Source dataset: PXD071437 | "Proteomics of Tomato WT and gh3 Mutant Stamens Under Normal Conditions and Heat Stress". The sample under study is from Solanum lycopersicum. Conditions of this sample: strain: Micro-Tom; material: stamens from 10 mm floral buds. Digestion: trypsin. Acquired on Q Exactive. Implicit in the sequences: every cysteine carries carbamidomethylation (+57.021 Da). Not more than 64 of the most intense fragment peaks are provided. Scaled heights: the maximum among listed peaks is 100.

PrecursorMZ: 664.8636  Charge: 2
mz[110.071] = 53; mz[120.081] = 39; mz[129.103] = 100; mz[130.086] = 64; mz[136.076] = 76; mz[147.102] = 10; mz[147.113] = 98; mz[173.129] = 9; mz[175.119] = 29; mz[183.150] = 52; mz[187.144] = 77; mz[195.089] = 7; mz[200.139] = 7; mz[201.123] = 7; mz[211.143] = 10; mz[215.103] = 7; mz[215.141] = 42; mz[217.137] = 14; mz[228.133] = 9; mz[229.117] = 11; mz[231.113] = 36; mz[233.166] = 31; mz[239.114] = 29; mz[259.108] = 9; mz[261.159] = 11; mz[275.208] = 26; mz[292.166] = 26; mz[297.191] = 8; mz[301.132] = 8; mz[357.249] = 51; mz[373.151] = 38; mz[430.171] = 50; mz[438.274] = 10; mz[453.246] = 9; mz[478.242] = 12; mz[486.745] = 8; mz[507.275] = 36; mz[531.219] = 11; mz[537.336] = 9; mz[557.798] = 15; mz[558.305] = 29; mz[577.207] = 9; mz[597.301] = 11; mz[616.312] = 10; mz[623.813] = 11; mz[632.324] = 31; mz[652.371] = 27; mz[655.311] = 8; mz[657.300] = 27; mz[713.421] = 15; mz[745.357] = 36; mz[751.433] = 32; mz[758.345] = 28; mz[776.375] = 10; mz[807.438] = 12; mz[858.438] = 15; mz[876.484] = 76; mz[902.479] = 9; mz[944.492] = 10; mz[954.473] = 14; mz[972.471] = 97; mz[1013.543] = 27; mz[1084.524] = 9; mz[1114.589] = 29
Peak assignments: y1 147.113 | y3 357.249 | y6 713.421 | y7 876.484 | y8 1013.543 | y8(2+) 507.275 | y9 1114.589 | y9(2+) 557.798 | b2 215.141 | b4 453.246 | b5 616.312 | b6 745.357 | b7 858.438 | b8 972.471 | b8(2+) 486.745 | y1-H2O 129.103 | y1-NH3 130.086 | b8-H2O 954.473 | a2 187.144 | internal-PI-CO 183.150 | internal-LN-CO 200.139 | internal-PI 211.143 | internal-LN 228.133 | internal-TH 239.114 | internal-HY 301.132 | internal-HYE 430.171 | internal-LNPI 438.274 | internal-THYE 531.219 | imm. H 110.071 | imm. Y 136.076
Possible identities:
1. TLTHYELNPIK | 0.99
Chemical formula: C61H97N15O18 | Theoretical neutral mass: 1327.7136 Da | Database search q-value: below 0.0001